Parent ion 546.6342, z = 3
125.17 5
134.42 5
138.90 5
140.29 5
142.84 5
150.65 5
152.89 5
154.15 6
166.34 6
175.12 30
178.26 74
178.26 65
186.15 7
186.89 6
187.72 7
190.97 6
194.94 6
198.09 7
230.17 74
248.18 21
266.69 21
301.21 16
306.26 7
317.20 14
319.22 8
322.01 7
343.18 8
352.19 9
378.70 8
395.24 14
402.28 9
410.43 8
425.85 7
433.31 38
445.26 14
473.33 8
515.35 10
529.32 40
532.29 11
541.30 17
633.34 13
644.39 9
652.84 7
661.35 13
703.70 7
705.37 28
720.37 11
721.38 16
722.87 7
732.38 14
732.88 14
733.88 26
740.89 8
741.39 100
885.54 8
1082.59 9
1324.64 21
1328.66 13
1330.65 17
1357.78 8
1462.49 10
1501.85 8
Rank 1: [TMT6plex]-SQSTSEQEK[TMT6plex]R
Chance of being right: 99%
Molecular formula: C61[13C]8H118N18[15N]2O25
Calculated mass: 1636.8786 Da
Bonds covered: 8 of 9
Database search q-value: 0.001
Fragment matches: 230.17 = whole tag, 175.12 = y(1), 266.69 = y(2)^2, 445.26 = b(2), 395.24 = y(4)^2, 317.20 = b(1), 661.35 = y(9)^2, 633.34 = b(4), 720.37 = b(5), 532.29 = b(3), 515.35 = y(2)-NH3, 644.39 = y(3)-NH3

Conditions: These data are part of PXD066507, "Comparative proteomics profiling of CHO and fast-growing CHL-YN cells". The specimen is from Cricetulus griseus. Sample details: tmt channels: CHO-K1-IgG cells, CHL-YN-IgG cells, lung tissue (triplicates); fraction: 12. Enzyme used for proteolysis: trypsin. Mass spectrometer: Orbitrap Fusion Lumos. Fragmentation method: HCD.